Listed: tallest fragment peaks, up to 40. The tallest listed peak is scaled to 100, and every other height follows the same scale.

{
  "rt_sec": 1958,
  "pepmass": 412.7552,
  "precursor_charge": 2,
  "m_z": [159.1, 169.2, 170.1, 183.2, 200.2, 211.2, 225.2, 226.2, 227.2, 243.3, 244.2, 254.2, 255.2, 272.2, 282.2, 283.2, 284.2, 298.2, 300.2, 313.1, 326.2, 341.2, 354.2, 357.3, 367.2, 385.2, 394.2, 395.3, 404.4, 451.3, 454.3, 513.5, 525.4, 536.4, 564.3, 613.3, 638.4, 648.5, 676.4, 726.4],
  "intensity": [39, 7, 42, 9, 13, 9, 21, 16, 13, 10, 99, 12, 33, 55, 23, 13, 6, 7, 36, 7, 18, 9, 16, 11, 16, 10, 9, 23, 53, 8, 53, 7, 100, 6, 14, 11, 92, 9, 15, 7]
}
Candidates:
- WLAPLPK - high
PTMs: none; Calculated monoisotopic mass: 823.4956 Da; Observed mass: 823.496 Da; Stretches of unproven order: P6-K7
Interpreted peaks: 244.2 y2, 272.2 a2, 282.2 b2-H2O, 300.2 b2, 357.3 y3, 451.3 b4-NH3, 454.3 y4, 525.4 y5, 638.4 y6

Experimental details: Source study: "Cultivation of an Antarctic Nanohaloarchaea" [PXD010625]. The sample: run type: fraction series; organism: Candidatus Nanohaloarchaeum antarcticus with Halorubrum lacusprofundi (enrichment co-culture); material: cells (whole cell protein extract); extract: SDS-PAGE gel slice, in-gel trypsin digest; fraction: gel slice below 52 kDa. Enzyme used for proteolysis: trypsin. Mass spectrometer: Orbitrap Fusion Lumos. Fragment m/z values are accurate only to about 0.5.